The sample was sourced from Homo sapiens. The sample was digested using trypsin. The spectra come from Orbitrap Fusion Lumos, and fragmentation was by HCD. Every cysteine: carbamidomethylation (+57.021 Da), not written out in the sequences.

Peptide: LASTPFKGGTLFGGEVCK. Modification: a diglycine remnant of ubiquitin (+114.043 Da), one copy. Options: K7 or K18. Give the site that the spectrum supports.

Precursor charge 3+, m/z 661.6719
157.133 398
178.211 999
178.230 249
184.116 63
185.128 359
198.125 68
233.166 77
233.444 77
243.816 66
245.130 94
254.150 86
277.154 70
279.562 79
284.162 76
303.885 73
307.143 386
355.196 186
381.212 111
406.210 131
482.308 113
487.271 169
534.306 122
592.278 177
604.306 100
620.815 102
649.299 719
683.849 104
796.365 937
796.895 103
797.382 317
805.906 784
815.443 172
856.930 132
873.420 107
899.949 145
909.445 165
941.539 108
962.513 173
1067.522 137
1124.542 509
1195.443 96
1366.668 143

Agreement with y2 at 307.143, y5 at 592.278 and y7 at 796.365 is found for K7 but not for K18. Modification site K7, peptide LASTPFK(gg)GGTLFGGEVCK.

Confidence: confident, 99%
Peak labels: 157.13 a2, 185.13 b2, 245.13 internal-PF, 254.15 b3-H2O, 307.14 y2, 355.20 b4-H2O, 406.21 y3, 592.28 y5, 649.30 y6, 683.85 y12^2+, 796.37 y7, 796.90 y14-H2O^2+, 797.38 y14-NH3^2+, 805.91 y14^2+, 899.95 y16^2+, 909.45 y8, 1067.52 y10, 1124.54 y11, 1366.67 y12